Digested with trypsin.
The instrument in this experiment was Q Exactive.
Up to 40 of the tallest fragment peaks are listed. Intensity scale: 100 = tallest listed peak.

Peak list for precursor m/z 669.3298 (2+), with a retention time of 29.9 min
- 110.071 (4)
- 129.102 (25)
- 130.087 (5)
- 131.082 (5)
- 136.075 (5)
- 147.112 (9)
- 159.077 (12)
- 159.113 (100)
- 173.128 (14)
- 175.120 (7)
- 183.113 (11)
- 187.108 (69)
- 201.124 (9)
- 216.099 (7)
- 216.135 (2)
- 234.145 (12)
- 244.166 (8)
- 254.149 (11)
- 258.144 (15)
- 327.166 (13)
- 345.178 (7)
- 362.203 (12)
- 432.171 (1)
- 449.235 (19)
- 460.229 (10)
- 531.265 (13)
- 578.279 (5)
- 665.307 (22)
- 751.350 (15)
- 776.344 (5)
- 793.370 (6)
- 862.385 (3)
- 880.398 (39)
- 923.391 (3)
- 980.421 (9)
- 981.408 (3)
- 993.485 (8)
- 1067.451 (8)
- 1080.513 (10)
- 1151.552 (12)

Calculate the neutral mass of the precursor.
A neutral mass of 1336.645 Da follows from (m/z − 1.00728) × 2.

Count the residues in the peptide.
The peptide is 14 residues long.

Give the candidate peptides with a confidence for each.
SVASLSQSESGASK - 99%

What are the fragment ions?
ion	m/z
a2	159.113
b2	187.108
y9	880.398
y1-H2O	129.102
y7	665.307
y5	449.235
b3	258.144
internal SL-CO	173.128
b4-H2O	327.166
internal AS	159.077
y12	1151.552
y4	362.203
y2	234.145
internal SL-H2O	183.113
y11	1080.513
y1	147.112
internal SL	201.124
y10	993.485
internal SQ	216.099
b4	345.178
y8	793.370
y8-NH3	776.344
y6	578.279
y1-NH3	130.087
internal AS-CO	131.082
y9-H2O	862.385
y2-H2O	216.135
internal SQSE	432.171